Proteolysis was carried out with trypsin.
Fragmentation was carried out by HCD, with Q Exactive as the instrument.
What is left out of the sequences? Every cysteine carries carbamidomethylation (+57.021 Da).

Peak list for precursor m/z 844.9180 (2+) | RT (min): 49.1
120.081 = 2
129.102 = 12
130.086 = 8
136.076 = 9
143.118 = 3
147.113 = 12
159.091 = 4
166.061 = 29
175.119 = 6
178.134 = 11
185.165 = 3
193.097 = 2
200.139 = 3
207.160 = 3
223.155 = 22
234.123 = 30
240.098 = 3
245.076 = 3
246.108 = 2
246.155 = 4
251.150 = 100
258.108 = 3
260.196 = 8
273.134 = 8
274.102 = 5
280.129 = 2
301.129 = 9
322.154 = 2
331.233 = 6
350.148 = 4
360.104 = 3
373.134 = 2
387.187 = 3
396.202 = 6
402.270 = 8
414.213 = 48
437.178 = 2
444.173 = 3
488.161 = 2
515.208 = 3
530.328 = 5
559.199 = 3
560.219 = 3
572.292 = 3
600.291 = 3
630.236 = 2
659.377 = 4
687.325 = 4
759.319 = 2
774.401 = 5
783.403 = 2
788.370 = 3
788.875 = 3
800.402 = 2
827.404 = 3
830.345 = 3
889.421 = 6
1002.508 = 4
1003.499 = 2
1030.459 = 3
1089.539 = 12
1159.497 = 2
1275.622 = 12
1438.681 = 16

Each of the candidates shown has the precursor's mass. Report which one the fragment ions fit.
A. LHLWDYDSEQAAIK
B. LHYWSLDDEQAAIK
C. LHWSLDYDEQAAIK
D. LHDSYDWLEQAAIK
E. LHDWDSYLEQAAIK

The answer is LHYWSLDDEQAAIK, option B.

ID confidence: very strong
Fragment ions:
- y1-H2O, 129.102
- y1-NH3, 130.086
- imm Y, 136.076
- y1, 147.113
- imm W, 159.091
- a2, 223.155
- internal EQ-H2O, 240.098
- internal DE, 245.076
- b2, 251.150
- internal EQ, 258.108
- y2, 260.196
- internal HY-CO, 273.134
- internal HY, 301.129
- internal YW-CO, 322.154
- y3, 331.233
- internal YW, 350.148
- internal DDE, 360.104
- internal DEQ, 373.134
- b3-H2O, 396.202
- y4, 402.270
- b3, 414.213
- internal YWS, 437.178
- internal DEQA, 444.173
- internal DDEQ, 488.161
- y5, 530.328
- a4, 572.292
- b4, 600.291
- y6, 659.377
- b5, 687.325
- y7, 774.401
- y13²⁺, 788.370
- y13²⁺ isotope, 788.875
- b6, 800.402
- y8, 889.421
- y9, 1002.508
- b8, 1030.459
- y10, 1089.539
- b9, 1159.497
- y11, 1275.622
- y12, 1438.681